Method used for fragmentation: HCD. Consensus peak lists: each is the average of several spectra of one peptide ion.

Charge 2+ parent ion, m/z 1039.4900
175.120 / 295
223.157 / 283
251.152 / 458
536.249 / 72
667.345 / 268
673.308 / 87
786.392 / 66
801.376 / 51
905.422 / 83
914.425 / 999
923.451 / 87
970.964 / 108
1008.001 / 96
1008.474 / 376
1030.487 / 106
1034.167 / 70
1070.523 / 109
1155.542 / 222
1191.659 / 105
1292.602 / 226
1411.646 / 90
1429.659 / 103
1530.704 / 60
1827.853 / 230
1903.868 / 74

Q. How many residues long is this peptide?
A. It has 17 residues.

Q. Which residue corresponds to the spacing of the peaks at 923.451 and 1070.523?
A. The gap comes to 147.072. The residue that fits is phenylalanine (F), residue mass 147.068.

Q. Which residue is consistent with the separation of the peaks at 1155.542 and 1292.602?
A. The separation is 137.060, consistent with histidine (H) at residue mass 137.059.

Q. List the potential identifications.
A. {"HLPEATHHFPEDYITDR": "high, 99%"}

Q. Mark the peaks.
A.
y1 +R 175.12
y5 667.35
y8 +PED 1008.47
y9 +F 1155.54
y10 +H 1292.60
y11 +H 1429.66
y12 +T 1530.70
y13^2+ +A 801.38
y15 +PE 1827.85
y15^2+ 914.43
y16^2+ +L 970.96
b2 +HL 251.15
b7 786.39
b8 +H 923.45
b9 +F 1070.52
b12 +PED 1411.65
b16 1903.87
a2 223.16
precursor-18^2+ 1030.49
int. PEATH 536.25
int. PEATHH 673.31

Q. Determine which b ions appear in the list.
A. b2, b7, b8, b9, b12 and b16.

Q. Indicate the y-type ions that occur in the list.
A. y1, y5, y8, y9, y10, y11, y12, y13, y15 and y16.

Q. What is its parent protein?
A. GTPase Era (era, P06616), residues 172 to 188.